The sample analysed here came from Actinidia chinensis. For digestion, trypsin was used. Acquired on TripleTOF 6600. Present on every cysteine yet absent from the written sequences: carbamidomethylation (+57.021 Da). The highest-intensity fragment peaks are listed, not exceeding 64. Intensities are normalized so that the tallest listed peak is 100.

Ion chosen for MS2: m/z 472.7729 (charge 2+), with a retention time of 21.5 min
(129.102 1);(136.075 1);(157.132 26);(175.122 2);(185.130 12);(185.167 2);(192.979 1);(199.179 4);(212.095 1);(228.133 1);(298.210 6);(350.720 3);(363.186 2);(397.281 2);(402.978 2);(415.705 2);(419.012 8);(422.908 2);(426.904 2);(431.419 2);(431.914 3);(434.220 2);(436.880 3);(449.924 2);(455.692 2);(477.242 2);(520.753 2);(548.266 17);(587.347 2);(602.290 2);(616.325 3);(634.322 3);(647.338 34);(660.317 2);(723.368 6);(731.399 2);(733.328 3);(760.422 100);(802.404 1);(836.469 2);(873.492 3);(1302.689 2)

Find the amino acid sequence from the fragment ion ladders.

The precursor ion (m/z 472.7729, charge 2+) has a neutral mass of 943.531 Da.

y series | from C-terminus | start H2O + H+ (19.018):
y? 363.186: +344.168 = an unassigned stretch
y? 434.220: +71.034 = A
y? 548.266: +114.046 = N
y? 647.338: +99.072 = V
y? 760.422: +113.084 = L/I
y? 873.492: +113.070 = L/I
Last y -> MH+ (whole peptide): 71.05 = A

Start at 1.007 (a proton) and follow the b series from the N-terminus:
b2 185.130: +184.123 = a gap that may be A + L/I (this step gives no order)
b3 298.210: +113.080 = L/I
b4 397.281: +99.071 = V

Reading, N- to C-terminus: ALLVNA[344.168] (unresolved stretches are given as masses). Each L may be isoleucine.

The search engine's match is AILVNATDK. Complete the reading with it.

Gap 344.168 -> TDK (344.170)
Whole peptide: calculated 943.534 Da, measured 943.531.

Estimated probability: 0.99
Peak assignments: 363.186 (y3), 434.220 (y4), 548.266 (y5), 647.338 (y6), 760.422 (y7), 873.492 (y8), 185.130 (b2), 298.210 (b3), 397.281 (b4), 129.102 (y1-H2O), 157.132 (a2)